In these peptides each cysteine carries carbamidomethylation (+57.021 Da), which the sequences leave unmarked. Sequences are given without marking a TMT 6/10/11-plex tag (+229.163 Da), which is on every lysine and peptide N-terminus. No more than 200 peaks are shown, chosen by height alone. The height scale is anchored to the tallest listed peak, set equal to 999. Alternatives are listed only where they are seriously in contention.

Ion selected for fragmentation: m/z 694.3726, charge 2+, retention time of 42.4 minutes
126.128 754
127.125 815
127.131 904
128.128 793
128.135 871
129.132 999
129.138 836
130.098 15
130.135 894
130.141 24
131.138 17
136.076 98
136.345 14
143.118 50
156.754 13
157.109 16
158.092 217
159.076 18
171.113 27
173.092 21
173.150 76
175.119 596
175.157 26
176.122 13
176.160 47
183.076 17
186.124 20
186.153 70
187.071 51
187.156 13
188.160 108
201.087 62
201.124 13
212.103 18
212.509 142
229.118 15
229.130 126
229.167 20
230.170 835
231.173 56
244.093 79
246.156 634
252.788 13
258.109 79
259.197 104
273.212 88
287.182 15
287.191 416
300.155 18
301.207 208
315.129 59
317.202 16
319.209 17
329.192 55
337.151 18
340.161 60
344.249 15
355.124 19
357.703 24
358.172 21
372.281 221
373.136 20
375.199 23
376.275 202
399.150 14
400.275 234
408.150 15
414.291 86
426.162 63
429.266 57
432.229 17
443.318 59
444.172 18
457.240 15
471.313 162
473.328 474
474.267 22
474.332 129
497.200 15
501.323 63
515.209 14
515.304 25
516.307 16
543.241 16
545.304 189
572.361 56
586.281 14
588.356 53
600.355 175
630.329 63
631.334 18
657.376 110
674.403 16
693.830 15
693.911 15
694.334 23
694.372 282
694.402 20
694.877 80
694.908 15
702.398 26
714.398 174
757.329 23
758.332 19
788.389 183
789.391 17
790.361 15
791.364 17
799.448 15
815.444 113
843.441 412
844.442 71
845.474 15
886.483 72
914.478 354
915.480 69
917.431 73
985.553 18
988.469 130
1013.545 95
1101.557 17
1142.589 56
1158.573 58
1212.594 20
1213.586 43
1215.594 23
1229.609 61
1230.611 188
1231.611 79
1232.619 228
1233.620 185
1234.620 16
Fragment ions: 126.128 (reporter) | 127.125 (reporter) | 127.131 (reporter) | 128.128 (reporter) | 128.135 (reporter) | 129.132 (reporter) | 129.138 (reporter) | 130.135 (reporter) | 130.141 (reporter) | 131.138 (reporter) | 143.118 (AV-CO internal) | 157.109 (y1-H2O) | 158.092 (y1-NH3) | 159.076 (EG-CO internal) | 171.113 (AV internal) | 173.092 (AE-CO internal) | 175.119 (y1) | 176.122 (y1 13C) | 183.076 (AE-H2O internal) | 187.071 (EG internal) | 201.087 (AE internal) | 201.124 (VE-CO internal) | 229.118 (VE internal) | 229.130 (y2-NH3) | 230.170 (tag ion) | 231.173 (tag ion 13C) | 244.093 (EGG internal) | 246.156 (y2) | 258.109 (AEG internal) | 259.197 (a1) | 287.191 (b1) | 300.155 (EAV internal) | 315.129 (AEGG internal) | 358.172 (y3-NH3) | 372.281 (a2) | 373.136 (EGGE internal) | 375.199 (y3) | 400.275 (b2) | 443.318 (a3) | 457.240 (y4-NH3) | 471.313 (b3) | 474.267 (y4) | 545.304 (y5) | 572.361 (a4) | 600.355 (b4) | 657.376 (b5) | 694.372 (parent(2+)) | 694.877 (parent(2+) 13C) | 714.398 (b6) | 788.389 (y8) | 789.391 (y8 13C) | 815.444 (a7) | 843.441 (b7) | 844.442 (b7 13C) | 886.483 (a8) | 914.478 (b8) | 915.480 (b8 13C) | 917.431 (y9) | 985.553 (a9) | 988.469 (y10) | 1013.545 (b9) | 1101.557 (y11) | 1142.589 (b10)
Matches:
1. GLAEGGEAVEAR [near certain]
Chemical formula: C55[13C]4H99N16[15N]O21
Precursor error: +0.0 ppm
Intensity explained: 79%
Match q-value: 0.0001
Source protein: Cingulin (Cgn, P59242)
Residues: 739-750

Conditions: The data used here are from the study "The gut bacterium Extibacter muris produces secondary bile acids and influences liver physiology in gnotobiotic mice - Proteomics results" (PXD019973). Organism(s): Mus musculus. The sample: material: liver. Peptides were produced with trypsin as the protease. The mass spectrometer used for acquisition was Q Exactive HF.